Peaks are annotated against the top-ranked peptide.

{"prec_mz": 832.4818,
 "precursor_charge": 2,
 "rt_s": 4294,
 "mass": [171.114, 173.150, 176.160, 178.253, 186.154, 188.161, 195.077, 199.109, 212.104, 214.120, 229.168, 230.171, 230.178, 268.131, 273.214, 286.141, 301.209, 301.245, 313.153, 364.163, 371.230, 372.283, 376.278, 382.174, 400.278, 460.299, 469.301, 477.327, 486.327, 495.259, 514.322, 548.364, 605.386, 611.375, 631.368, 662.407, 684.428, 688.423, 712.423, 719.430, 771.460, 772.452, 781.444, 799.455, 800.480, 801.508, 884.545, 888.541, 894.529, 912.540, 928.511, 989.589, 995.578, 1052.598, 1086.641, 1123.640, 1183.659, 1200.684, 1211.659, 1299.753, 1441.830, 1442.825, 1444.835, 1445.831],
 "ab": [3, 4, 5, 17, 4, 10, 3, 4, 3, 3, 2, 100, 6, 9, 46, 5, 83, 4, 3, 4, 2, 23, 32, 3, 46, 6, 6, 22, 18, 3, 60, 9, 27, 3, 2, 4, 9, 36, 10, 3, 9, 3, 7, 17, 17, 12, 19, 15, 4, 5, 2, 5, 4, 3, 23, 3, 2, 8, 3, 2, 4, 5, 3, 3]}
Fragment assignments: y1 +K[+229.1629] at 376.278, y2 +T at 477.327, y3 +A at 548.364, y4 +G at 605.386, b1 +[+229.1629]-A at 301.209, b2 +V at 400.278, b3 +N at 514.322, b4 +P at 611.375, b5 +T at 712.423, b6 +S at 799.455, b7 +I at 912.540, y2-NH3 at 460.299, y5-CH4SO at 688.423, y6-CH4SO at 801.508, y7-CH4SO at 888.541, y8-CH4SO at 989.589, y9-CH4SO at 1086.641, y10-CH4SO at 1200.684, y11-CH4SO at 1299.753, b6-H2O at 781.444, b7-H2O at 894.529, b8-CH4SO at 995.578, b9-CH4SO at 1052.598, b10-CH4SO at 1123.640, a1 at 273.214, a2 at 372.283, a3 at 486.327, a5 at 684.428, a6 at 771.460, a7 at 884.545, precursor-CH4SO^2 at 800.480, internal-PT-CO at 171.114, internal-PT at 199.109, internal-NP at 212.104, internal-VN at 214.120, internal-PTS-H2O at 268.131, internal-PTS at 286.141, internal-NPT at 313.153, cleaved tag at 230.171
Candidate peptides:
#1 [+229.1629]-AVNPTSIM[+15.9949]GATK[+229.1629]: 99%
Chemical formula: C66[13C]8H128N16[15N]2O22S
Intensity explained: 87%
Protein match: Polysaccharide biosynthesis protein CapD (Dhaf_4505, B8FWK8)
Neutral mass: 1662.949 Da
Order not fixed by the main ion series: none

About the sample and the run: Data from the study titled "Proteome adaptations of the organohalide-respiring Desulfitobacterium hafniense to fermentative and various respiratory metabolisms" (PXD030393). Organism(s): Desulfitobacterium hafniense DCB-2. Sample details: strain: DCB-2; material: cells; extract: OFF-Gel peptide fraction; fraction: 12. Proteins were cut into peptides with trypsin. Instrument = Orbitrap Fusion Lumos; fragmentation = HCD.